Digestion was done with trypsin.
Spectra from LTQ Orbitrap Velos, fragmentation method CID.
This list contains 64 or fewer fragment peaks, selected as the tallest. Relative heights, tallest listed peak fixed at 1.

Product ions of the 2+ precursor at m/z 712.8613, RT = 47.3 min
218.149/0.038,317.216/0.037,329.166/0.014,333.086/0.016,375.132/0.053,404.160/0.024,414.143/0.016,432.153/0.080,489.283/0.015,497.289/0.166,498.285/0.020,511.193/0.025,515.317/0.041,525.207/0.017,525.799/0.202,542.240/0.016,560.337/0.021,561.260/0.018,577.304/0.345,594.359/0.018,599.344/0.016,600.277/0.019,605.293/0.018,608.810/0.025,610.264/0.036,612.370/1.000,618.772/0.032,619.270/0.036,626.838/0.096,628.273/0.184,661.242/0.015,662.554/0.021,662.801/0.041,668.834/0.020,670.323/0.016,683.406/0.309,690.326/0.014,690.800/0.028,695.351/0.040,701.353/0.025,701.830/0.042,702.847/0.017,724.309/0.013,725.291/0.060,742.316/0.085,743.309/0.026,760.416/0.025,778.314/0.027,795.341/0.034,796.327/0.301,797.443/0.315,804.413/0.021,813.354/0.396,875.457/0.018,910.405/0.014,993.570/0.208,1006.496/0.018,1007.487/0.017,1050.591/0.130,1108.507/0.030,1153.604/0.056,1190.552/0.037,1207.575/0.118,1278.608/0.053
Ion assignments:
mz,ion
612.370,y(6)
813.354,b(9)
577.304,y(12)(2+)
797.443,y(8)
683.406,y(7)
796.327,b(9)-NH3
993.570,y(10)
525.799,y(11)(2+)
628.273,b(7)
497.289,y(10)(2+)
1050.591,y(11)
1207.575,b(13)
626.838,y(13)(2+)
742.316,b(8)
432.153,b(5)
725.291,b(8)-NH3
1153.604,y(12)
1278.608,b(14)
375.132,b(4)
515.317,y(5)
218.149,y(2)
1190.552,b(13)-NH3
317.216,y(3)
610.264,b(7)-H2O
795.341,b(9)-H2O
1108.507,b(12)
511.193,b(6)-H2O
404.160,a(5)
498.285,y(5)-NH3
600.277,a(7)
594.359,y(6)-H2O
414.143,b(5)-H2O
910.405,b(10)
724.309,b(8)-H2O
Suggested sequence: GDVCGPVNAPPTVAK 99%
Modified residues: none; Elemental formula: C61H101N17O20S; Precursor mass error: -3.4 ppm; Matched intensity: 87%; Order not shown by the fragments: G1-D2, P6-V7, P11-T12